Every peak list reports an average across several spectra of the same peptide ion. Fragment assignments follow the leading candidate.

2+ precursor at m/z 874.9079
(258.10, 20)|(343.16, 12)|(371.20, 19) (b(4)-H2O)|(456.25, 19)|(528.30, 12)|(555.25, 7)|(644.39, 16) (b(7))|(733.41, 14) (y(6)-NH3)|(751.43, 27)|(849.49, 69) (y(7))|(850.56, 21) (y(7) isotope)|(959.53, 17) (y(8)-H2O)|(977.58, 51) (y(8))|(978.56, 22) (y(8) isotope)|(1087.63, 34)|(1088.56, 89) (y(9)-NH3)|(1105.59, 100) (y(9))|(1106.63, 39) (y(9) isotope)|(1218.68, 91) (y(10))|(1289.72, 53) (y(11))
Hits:
* GSEDAAIQQVNWDTSK | 90%
Formula: C73H113N21O29; Monoisotopic mass: 1747.8013 Da; Explained intensity: 82%; Backbone bonds with an ion: 5 of 15; Order not fixed by the main ion series: G1-A5, V10-K16

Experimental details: Taxon: Zea mays. The technique used to fragment the peptides was HCD. Fragments were measured at unit resolution, so match them within 0.5 m/z.